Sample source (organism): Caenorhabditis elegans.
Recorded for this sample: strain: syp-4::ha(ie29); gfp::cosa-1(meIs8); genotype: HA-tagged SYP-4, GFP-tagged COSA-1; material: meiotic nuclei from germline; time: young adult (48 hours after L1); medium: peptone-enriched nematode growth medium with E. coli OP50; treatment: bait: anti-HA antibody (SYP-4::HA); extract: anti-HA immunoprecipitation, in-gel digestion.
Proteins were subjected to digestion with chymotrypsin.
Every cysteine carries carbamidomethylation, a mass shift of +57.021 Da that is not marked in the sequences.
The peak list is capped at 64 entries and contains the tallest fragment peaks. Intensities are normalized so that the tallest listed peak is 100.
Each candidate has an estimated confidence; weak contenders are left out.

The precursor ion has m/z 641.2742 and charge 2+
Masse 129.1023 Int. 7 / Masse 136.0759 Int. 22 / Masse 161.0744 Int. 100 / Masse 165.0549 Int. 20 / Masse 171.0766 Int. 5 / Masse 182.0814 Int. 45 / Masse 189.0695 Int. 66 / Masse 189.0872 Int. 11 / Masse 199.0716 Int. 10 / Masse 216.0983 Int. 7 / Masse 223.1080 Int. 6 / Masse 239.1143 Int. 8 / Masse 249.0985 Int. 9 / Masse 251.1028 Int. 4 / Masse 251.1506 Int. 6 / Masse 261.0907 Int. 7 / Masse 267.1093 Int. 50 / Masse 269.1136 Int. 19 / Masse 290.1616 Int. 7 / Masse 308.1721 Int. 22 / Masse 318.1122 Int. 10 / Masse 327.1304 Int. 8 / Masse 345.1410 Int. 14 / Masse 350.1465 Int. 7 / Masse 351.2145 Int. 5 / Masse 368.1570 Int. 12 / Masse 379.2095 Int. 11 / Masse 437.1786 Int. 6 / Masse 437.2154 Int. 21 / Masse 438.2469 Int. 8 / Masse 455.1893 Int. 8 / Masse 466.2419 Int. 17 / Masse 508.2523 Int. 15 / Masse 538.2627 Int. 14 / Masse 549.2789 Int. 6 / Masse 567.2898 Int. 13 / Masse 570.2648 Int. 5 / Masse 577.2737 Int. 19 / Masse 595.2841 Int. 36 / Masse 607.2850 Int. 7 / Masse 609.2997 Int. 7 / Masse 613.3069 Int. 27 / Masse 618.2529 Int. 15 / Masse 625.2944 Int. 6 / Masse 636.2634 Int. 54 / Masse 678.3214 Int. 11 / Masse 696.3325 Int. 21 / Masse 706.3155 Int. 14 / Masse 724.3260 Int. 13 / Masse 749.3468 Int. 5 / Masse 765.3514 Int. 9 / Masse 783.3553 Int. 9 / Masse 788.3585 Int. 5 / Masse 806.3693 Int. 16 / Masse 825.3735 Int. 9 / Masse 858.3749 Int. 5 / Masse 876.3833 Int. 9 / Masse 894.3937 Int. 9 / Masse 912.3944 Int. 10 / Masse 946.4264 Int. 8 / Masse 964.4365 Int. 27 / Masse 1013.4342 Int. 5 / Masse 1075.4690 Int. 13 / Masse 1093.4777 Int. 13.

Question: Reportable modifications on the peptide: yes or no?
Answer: None.

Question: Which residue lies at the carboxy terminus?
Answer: Residue: tyrosine (Y).

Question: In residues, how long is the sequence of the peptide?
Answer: Peptide length = 12 residues.

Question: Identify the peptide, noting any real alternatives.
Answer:
  GMESAGIHETSY | 0.99

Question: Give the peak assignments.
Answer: 136.08 -> immonium Y | 161.07 -> a2 | 171.08 -> int TS-H2O | 182.08 -> y1 | 189.07 -> b2 | 189.09 -> int TS | 216.10 -> int SAG | 239.11 -> int HE-CO | 249.10 -> int HE-H2O | 251.10 -> y2-H2O | 251.15 -> int IH | 261.09 -> int ME | 267.11 -> int HE | 269.11 -> y2 | 308.17 -> int GIH | 318.11 -> b3 | 345.14 -> int ESAG | 350.15 -> int HET-H2O | 368.16 -> int HET | 379.21 -> int AGIH | 437.22 -> int GIHE | 455.19 -> int HETS | 618.25 -> y5-H2O | 636.26 -> y5 | 749.35 -> y6 | 788.36 -> y7-H2O | 806.37 -> y7 | 912.39 -> b9 | 946.43 -> y9-H2O | 964.44 -> y9 | 1013.43 -> b10 | 1075.47 -> y10-H2O | 1093.48 -> y10

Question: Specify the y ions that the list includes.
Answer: y1, y2, y5, y6, y7, y9 and y10.

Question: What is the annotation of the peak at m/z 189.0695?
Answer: What appears at m/z 189.0695 is b2, namely the first 2 residues (GM), charge 1+.

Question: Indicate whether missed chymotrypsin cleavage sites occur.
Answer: None.